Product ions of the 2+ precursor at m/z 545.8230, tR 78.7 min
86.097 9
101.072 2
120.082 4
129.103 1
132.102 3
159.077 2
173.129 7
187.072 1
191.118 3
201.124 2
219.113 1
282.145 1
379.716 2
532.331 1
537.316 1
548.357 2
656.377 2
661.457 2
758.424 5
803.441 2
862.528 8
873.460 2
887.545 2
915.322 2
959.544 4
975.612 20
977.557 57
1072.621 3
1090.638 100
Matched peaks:
86.097  imm L/I
120.082  imm F
132.102  y1
159.077  a2
187.072  b2
548.357  y4
656.377  b6
803.441  b7
887.545  y7-NH3
959.544  b8
975.612  y8
1090.638  precursor
Rank 1: DASRLIFRL (high)
Molecular formula: C49H83N15O13 | Theoretical neutral mass: 1089.6295 Da | Precursor error: +1.8 ppm | Matched intensity: 60% | Bonds covered: 6 of 8 | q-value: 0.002 | Protein: Phosphoglucomutase-like protein 5 (PGM5, Q15124) | Protein positions: 501-509 | Measured neutral mass: 1089.631 Da | Stretches of unproven order: S3-L5

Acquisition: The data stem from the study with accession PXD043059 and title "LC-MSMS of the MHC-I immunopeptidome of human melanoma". organism=Homo sapiens. Sample conditions: extract: MHC class I immunoprecipitated peptides. Protease: none. MS used: orbitrap.